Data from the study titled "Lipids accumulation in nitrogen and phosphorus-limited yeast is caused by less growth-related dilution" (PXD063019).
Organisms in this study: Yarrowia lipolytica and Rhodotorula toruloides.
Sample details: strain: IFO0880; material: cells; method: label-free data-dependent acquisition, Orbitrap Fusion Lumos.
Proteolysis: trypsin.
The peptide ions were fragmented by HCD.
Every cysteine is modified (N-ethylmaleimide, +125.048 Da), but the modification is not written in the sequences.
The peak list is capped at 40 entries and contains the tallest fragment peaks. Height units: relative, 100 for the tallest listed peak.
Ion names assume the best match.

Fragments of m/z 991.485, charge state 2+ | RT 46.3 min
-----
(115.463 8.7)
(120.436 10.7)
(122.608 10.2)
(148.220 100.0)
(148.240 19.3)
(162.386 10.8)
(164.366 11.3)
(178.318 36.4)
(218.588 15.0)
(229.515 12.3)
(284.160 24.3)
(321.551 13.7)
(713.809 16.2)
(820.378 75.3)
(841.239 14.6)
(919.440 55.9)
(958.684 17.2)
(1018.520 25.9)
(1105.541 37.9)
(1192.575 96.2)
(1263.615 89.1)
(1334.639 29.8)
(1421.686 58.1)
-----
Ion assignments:
y8 820.38
y9 +V 919.44
y10 +V 1018.52
y11 +S 1105.54
y12 +S 1192.58
y13 +A 1263.62
y14 +A 1334.64
y15 +S 1421.69
b3-H2O 284.16
Rank 1: STIASTSAASSVVGEDSASVR
Assignment confidence: fairly high
Could also be: -
Elemental formula: C79H136N24O35; Cleavages seen: 8 of 20; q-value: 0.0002; From protein: BY PROTMAP: gi|472585839|gb|EMS23381.1| R3H domain containing protein [Rhodosporidium toruloides NP11] gi|647395767|emb|CDR37452.1| RHTO0S02e15038g1_1 [Rhodosporidium toruloides] (FGENESH: predicted gene_5.44, A0A0K3CCJ3); Species: Rhodotorula toruloides; Stretches of unproven order: S1-T6, G14-R21